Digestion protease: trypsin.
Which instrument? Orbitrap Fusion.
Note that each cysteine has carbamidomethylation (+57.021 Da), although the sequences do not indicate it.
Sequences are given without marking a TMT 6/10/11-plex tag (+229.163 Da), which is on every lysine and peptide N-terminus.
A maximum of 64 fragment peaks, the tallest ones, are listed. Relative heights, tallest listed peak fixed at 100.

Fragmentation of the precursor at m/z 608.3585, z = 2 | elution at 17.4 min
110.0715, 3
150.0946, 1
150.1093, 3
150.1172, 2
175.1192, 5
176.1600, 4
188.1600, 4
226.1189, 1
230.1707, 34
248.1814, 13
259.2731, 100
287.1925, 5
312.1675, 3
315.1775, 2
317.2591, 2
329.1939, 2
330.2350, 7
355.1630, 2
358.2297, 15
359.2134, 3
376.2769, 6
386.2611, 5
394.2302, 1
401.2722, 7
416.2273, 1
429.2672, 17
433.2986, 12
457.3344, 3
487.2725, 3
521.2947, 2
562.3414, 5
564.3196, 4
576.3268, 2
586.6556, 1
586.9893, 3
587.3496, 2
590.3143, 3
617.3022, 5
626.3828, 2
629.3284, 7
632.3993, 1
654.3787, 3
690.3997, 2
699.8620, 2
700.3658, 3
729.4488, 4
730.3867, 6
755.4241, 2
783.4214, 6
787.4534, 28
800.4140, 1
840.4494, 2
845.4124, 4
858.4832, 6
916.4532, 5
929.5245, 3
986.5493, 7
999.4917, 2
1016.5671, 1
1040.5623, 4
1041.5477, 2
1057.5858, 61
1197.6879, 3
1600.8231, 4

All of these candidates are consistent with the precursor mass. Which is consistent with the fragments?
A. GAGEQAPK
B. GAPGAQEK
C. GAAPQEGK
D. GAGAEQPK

C. b and y ions with a match: 6 for A, 6 for B, 14 for C and 6 for D.

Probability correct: 0.99
Ion assignments: {"376.2769": "y(1)", "433.2986": "y(2)", "562.3414": "y(3)", "690.3997": "y(4)", "787.4534": "y(5)", "394.2302": "y(5)(2+)", "858.4832": "y(6)", "929.5245": "y(7)", "287.1925": "b(1)", "358.2297": "b(2)", "429.2672": "b(3)", "654.3787": "b(5)", "783.4214": "b(6)", "840.4494": "b(7)", "330.2350": "a(2)", "401.2722": "a(3)", "626.3828": "a(5)", "755.4241": "a(6)", "355.1630": "internal PQE", "230.1707": "whole tag"}